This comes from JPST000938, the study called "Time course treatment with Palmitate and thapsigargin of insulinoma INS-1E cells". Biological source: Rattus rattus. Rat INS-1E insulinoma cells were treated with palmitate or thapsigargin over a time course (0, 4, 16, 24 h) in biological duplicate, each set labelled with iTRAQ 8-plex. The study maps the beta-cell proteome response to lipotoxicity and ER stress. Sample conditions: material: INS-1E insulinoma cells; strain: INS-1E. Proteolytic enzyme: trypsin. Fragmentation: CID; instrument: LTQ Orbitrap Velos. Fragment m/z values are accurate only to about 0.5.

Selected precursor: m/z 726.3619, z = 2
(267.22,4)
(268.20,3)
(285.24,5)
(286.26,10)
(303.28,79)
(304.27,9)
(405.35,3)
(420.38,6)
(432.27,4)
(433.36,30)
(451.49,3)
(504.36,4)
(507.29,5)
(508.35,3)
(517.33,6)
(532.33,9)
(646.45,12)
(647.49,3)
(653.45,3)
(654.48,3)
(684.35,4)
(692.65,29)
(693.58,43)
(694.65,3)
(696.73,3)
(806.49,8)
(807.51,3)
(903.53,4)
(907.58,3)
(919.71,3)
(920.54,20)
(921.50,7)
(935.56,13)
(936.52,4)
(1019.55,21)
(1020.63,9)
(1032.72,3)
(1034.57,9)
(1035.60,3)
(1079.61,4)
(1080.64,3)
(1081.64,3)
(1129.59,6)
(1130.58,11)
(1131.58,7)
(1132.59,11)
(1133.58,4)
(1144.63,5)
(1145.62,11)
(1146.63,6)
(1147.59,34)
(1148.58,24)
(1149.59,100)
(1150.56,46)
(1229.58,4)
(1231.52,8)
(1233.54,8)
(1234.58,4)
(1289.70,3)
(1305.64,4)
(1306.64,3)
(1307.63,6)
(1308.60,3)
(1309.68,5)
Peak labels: y2 +QR at 303.28, y4 +VD at 517.33, y7 +NC(+57.02)E at 920.54, y8 +V at 1019.55, b1 +(+304.21)-Q at 433.36, b2 +V at 532.33, b5 +NC(+57.02)E at 935.56, b6 +V at 1034.57, b7 +D at 1149.59, y2-H2O at 285.24, y2-NH3 at 286.26, y7-NH3 at 903.53, b7-NH3 at 1132.59, a1 at 405.35, a2 at 504.36, a5 at 907.58, b3 or y5 at 646.45, b4 or y6 at 806.49, y7 iso1 at 921.50, b5 iso1 at 936.52, y8 iso1 at 1020.63, b6 iso1 at 1035.60, b7-NH3 iso1 at 1133.58, b7 iso1 at 1150.56
Peptide call: (+304.21)-QVNC(+57.02)EVDQR (prob. 99%)
Chemical formula: C51[13C]7H98N19[15N]O21S; Mass error: -3.4 ppm; Share of listed intensity explained: 58%; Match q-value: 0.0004; Protein: Acetyl-CoA carboxylase 1 (Acaca, P11497); Protein positions: 1338-1346; Neutral mass: 1450.709 Da